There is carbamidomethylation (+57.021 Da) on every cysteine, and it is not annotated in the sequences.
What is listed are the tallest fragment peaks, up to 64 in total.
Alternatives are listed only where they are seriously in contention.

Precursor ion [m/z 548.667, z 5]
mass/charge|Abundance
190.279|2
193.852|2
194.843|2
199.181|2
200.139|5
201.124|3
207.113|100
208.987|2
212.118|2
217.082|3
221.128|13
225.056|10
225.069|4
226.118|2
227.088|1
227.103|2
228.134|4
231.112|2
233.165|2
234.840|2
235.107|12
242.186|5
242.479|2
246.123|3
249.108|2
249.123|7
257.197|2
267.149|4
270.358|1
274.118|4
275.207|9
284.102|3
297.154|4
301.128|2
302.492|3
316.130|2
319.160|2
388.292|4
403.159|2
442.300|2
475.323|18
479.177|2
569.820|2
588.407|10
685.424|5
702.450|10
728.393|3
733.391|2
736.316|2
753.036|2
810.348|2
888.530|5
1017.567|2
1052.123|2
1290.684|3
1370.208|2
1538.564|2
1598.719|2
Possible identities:
  SFFTDDDKQDHLSWEWNLSIKK: 0.90
Backbone bonds with an ion: 10 of 21; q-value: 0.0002; Protein match: Rho GDP-dissociation inhibitor 2 (ARHGDIB, P52566); Species: Homo sapiens; Precursor neutral mass: 2738.299 Da; Order not shown by the fragments: S1-F2, F3-T4, D5-L12, S13-W14
Ion assignments: 275.207 [y2] | 388.292 [y3] | 475.323 [y4] | 588.407 [y5] | 702.450 [y6] | 888.530 [y7] | 1017.567 [y8] | 1290.684 [y10] | 753.036 [y18+++] | 235.107 [b2] | 257.197 [y2-H2O] | 685.424 [y6-NH3] | 207.113 [a2] | 200.139 [internal NL-CO] | 201.124 [internal LS] | 217.082 [internal TD] | 221.128 [internal FT-CO] | 228.134 [internal NL] | 231.112 [internal FT-H2O] | 242.186 [internal IK] | 246.123 [internal SW-CO] | 249.123 [internal FT] | 274.118 [internal SW] | 301.128 [internal WN] | 316.130 [internal WE] | 403.159 [internal SWE] | 442.300 [internal LSIK] | 479.177 [internal FTDD]

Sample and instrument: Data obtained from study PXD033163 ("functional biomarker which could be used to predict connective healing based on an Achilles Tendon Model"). Origin (species): Homo sapiens. Sample details: material: Achilles tendon biopsy; clinical group: acute Achilles tendon rupture; method: C18 nanoLC, Q Exactive HF, data-dependent HCD. The protease used was trypsin. Peptide fragmentation: HCD.